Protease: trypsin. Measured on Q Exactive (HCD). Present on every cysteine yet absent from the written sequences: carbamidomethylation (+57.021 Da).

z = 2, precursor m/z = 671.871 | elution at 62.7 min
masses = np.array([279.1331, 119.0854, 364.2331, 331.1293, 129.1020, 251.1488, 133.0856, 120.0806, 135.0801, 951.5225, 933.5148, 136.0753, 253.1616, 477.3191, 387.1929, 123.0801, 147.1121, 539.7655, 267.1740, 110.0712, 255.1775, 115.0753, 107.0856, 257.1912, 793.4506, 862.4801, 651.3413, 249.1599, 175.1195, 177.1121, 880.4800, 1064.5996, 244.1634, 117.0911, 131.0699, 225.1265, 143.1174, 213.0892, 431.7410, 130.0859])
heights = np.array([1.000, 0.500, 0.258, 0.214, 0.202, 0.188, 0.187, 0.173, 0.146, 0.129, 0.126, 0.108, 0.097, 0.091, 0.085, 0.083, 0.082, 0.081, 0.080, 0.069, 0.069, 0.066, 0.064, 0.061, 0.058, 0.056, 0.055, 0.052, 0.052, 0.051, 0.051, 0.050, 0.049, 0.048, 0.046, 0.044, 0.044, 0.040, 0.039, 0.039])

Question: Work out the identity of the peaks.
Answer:
279.1331,y2
251.1488,b2
364.2331,b3
477.3191,b4
793.4506,b7
880.4800,b8
951.5225,b9
1064.5996,b10
862.4801,b8-H2O
431.7410,b8-H2O^2+
933.5148,b9-H2O
110.0712,Imm-H
136.0753,Imm-Y

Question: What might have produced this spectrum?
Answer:
1) IHLISTQSAIPY | 99%

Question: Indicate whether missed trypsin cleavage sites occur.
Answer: None present.

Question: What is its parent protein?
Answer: Fibrinogen gamma chain (FGG, P02679, Homo sapiens), residues 259 to 270.